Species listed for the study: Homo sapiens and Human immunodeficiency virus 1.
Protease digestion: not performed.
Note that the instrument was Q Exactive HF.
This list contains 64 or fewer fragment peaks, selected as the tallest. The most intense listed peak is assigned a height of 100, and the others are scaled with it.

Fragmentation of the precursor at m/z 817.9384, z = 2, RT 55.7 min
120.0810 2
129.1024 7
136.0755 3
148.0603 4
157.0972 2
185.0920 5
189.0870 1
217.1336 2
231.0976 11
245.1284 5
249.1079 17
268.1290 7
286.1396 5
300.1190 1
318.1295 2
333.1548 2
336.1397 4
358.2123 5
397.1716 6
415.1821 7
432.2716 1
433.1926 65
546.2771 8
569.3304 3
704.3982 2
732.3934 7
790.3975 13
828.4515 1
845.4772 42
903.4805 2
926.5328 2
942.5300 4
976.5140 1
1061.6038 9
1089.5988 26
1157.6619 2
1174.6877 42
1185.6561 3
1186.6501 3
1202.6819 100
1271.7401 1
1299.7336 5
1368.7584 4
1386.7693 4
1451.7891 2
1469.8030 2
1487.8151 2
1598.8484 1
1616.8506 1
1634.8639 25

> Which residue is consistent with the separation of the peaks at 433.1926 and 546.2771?
Observed 113.0845, residue mass 113.0841, matched to leucine or isoleucine (L/I).

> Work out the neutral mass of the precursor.
By the relation M = (m/z − 1.00728) × 2, M is 1633.862 Da.

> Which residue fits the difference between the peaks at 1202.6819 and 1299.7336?
The spacing comes out at 97.0517. That corresponds to proline (P), residue mass 97.0528.

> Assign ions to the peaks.
148.0603 is y1, 249.1079 is y2, 336.1397 is y3, 433.1926 is y4, 546.2771 is y5, 790.3975 is y7, 903.4805 is y8, 432.2716 is b3, 569.3304 is b4, 732.3934 is b5, 845.4772 is b6, 942.5300 is b7, 1089.5988 is b8, 1202.6819 is b9, 1299.7336 is b10, 1386.7693 is b11, 1487.8151 is b12, 231.0976 is y2-H2O, 318.1295 is y3-H2O, 415.1821 is y4-H2O, 828.4515 is b6-NH3, 1185.6561 is b9-NH3, 1368.7584 is b11-H2O, 1469.8030 is b12-H2O, 704.3982 is a5, 1061.6038 is a8, 1174.6877 is a9, 1271.7401 is a10, 1634.8639 is precursor, 157.0972 is int. PS-CO, 185.0920 is int. PS, 189.0870 is int. ST, 217.1336 is int. PF-CO, 245.1284 is int. PF, 268.1290 is int. PST-H2O, 286.1396 is int. PST, 358.2123 is int. LPF, 120.0810 is imm F, 136.0755 is imm Y, 1186.6501 is b9-NH3 13C

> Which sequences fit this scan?
RKFHYLPFLPSTE (very strong)